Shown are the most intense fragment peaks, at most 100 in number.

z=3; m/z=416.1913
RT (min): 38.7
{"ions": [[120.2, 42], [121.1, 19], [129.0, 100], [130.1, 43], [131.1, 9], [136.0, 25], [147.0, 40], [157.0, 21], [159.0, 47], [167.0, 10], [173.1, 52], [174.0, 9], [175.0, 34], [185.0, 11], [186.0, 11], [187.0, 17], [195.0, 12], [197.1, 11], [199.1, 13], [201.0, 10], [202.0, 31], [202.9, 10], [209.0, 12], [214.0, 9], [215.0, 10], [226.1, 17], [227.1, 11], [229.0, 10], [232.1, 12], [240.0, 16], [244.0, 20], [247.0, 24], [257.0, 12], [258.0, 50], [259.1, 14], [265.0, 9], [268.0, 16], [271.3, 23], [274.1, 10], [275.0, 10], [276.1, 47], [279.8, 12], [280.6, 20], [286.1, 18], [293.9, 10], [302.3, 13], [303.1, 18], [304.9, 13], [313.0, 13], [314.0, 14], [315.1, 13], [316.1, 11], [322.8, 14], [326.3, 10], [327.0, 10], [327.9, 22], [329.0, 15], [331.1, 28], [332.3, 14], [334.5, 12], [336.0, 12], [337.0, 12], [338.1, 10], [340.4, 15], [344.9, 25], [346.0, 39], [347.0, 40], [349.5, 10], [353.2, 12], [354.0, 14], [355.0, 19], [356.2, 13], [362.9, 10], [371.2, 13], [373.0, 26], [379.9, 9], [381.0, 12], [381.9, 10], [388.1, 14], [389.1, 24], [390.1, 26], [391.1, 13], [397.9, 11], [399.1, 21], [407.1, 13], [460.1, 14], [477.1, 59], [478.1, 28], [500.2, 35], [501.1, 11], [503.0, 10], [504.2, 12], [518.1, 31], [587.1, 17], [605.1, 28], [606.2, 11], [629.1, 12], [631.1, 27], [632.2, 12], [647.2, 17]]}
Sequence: EYKDSFSNEK
Posterior probability: 0.99
Calculated monoisotopic mass: 1245.5513 Da
Precursor mass error: +0.6 ppm
Share of listed intensity explained: 19%
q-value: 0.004
Source protein: Attractin (ATRN, O75882)
Protein positions: 1233-1242
Organism: Homo sapiens
Order not shown by the fragments: E1-F6
Fragment annotation:
120.2  F immonium
129.0  y1-H2O
136.0  Y immonium
147.0  y1
276.1  y2
390.1  y3
477.1  y4
518.1  b4-H2O

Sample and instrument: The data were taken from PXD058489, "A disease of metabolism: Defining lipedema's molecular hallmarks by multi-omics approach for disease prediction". Sample origin: Homo sapiens. The sample: run type: fraction series; material: subcutaneous adipose tissue; fraction: gel slice 1. The sample was digested using trypsin. Note that the instrument was Orbitrap Fusion Lumos. Fragment tolerance: 0.5 m/z.